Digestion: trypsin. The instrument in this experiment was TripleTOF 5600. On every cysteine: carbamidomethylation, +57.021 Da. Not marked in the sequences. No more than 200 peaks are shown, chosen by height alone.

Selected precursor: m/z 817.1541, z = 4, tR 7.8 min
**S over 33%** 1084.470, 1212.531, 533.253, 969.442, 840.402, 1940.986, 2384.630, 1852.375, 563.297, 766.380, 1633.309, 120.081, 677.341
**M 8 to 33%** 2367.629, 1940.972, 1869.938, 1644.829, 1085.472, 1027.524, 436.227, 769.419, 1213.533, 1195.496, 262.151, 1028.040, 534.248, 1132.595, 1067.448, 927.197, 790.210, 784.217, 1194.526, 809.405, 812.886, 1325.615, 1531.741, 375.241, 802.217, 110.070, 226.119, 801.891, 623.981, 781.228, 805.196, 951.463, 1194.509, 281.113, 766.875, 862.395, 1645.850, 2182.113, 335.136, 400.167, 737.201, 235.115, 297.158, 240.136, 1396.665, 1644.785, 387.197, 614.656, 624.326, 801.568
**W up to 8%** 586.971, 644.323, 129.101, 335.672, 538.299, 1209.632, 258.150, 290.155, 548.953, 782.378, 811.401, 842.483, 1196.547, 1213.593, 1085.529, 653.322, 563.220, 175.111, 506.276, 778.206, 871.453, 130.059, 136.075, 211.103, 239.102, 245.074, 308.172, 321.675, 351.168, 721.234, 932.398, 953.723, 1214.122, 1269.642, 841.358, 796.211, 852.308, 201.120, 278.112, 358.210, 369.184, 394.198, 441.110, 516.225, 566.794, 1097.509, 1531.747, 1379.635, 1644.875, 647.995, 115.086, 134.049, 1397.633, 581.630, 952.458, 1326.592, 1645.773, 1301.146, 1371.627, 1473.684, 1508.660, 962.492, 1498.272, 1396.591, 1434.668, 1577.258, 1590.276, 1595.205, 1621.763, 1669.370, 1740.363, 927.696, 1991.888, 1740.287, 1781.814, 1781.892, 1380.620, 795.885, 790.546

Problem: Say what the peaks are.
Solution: y2 at 262.151; y3 at 375.241; y4 at 506.276; y5 at 563.297; y6 at 677.341; y7 at 840.402; y8 at 969.442; y9 at 1084.470; y10 at 1212.531; y11 at 1325.615; y12 at 1396.665; y14 at 1621.763; y14++ at 811.401; b3 at 308.172; b4 at 436.227; b6++ at 335.672; b7 at 769.419; b10 at 1132.595; b10++ at 566.794; b11 at 1269.642; b13 at 1531.741; b13++ at 766.380; b14 at 1644.829; b14+++ at 548.953; b15++ at 871.453; b16 at 1869.938; b16+++ at 623.981; b17 at 1940.972; b18++ at 1027.524; b19 at 2182.113; b21++ at 1213.593; b21+++ at 809.405; y3-NH3 at 358.210; y9-NH3 at 1067.448; y10-H2O at 1194.526; y10-NH3 at 1195.496; y12-NH3 at 1379.635; b6-NH3 at 653.322; b17-NH3++ at 962.492; precursor-NH3++++ at 812.886; internal QP at 226.119; internal YN at 278.112; internal PQA at 297.158; internal YNG at 335.136; internal PQALQ at 538.299; imm H at 110.070; imm F at 120.081; imm Y at 136.075; b13++ M+1 at 766.875; y9 M+1 at 1085.472; y10 M+1 at 1213.533

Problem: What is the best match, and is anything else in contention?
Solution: HGIQPHVTVYHFDLPQALQDEYNGMLSR, probability 99%

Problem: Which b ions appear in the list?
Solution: b3, b4, b6, b7, b10, b11, b13, b14, b15, b16, b17, b18, b19 and b21.